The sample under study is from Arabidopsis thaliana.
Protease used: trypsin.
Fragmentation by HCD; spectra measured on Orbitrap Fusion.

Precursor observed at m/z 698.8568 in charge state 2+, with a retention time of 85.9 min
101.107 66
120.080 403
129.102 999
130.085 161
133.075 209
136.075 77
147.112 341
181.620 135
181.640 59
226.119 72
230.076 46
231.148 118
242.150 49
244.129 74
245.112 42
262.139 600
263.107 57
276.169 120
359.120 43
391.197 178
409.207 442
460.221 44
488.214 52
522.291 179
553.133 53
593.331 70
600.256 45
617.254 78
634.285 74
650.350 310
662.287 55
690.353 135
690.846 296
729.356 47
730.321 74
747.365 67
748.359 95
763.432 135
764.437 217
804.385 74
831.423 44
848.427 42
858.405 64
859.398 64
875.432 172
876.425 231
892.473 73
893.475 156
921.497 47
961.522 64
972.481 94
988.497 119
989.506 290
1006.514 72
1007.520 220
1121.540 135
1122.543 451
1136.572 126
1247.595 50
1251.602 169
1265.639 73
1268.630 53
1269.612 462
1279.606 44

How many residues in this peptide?
Its length is 12 residues.

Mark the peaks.
147.11 y1 +K, 262.14 y2 +D, 409.21 y3 +F, 522.29 y4 +L, 593.33 y5 +A, 650.35 y6 +G, 763.43 y7 +L, 892.47 y8 +E, 1006.51 y9 +N, 1121.54 y10 +D, 276.17 b2 +KF, 391.20 b3 +D, 634.29 b5 +NE, 747.37 b6 +L, 804.39 b7 +G, 875.43 b8 +A, 988.50 b9 +L, 129.10 y1-H2O, 130.09 y1-NH3, 244.13 y2-H2O, 245.11 y2-NH3, 488.21 b4-NH3, 617.25 b5-NH3, 729.36 b6-H2O, 858.41 b8-NH3, 101.11 a1, 690.35 precursor-NH3(2+), 230.08 int(DN), 242.15 int(LGA), 359.12 int(DNE), 120.08 immonium F

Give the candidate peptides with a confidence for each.
KFDNELGALFDK - 99%

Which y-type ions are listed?
y1, y2, y3, y4, y5, y6, y7, y8, y9 and y10.

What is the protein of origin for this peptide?
Cysteine-rich repeat secretory protein 55 (CRRSP55, Q9LV60), residues 151 to 162; number of other genes with the same peptide: 3.

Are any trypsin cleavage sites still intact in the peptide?
1: after K1.

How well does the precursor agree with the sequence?
The calculated m/z comes out at 698.8590, for an error of -3.1 ppm.